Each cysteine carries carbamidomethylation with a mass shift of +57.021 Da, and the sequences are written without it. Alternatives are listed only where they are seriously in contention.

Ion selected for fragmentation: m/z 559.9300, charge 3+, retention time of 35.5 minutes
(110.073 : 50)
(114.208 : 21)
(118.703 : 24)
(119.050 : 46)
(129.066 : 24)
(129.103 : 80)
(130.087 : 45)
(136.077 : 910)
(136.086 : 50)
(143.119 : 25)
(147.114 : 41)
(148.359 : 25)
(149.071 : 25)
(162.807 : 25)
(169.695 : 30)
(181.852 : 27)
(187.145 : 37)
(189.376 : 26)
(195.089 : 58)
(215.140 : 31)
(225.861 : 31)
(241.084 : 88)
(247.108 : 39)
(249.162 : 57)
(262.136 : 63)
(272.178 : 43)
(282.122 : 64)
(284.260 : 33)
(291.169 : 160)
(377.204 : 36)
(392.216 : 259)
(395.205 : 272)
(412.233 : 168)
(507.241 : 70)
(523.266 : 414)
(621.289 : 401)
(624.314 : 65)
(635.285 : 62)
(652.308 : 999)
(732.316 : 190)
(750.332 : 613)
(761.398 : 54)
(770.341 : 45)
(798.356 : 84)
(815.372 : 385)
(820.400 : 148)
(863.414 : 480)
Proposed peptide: HGSLQEYLQ(+0.98)NDTGSK, probability 0.90
Modified residues: deamidation on Q9
Molecular formula: C70H108N20O28
Monoisotopic mass: 1676.7642 Da
Precursor mass error: +2.4 ppm
Intensity explained: 83%
Bonds covered: 12 of 14
Source protein: Tyrosine-protein kinase FRK (FRK, P42685)
Species: Homo sapiens
Measured neutral mass: 1676.768 Da
Fragment annotation: 652.31 [b6]; 136.08 [imm Y]; 750.33 [y7]; 863.41 [y8]; 523.27 [b5]; 621.29 [y6]; 815.37 [b7]; 395.21 [b4]; 392.22 [y4]; 732.32 [y7-H2O]; 291.17 [y3]; 798.36 [b7-NH3]; 129.10 [y1-H2O]; 507.24 [y5]; 624.31 [a6]; 282.12 [b3]; 262.14 [b5^2]; 635.29 [b6-NH3]; 195.09 [b2]; 110.07 [imm H]; 130.09 [y1-NH3]; 147.11 [y1]

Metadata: Species of origin: Homo sapiens. The protein sample was treated with trypsin for digestion. Spectra were acquired by HCD fragmentation.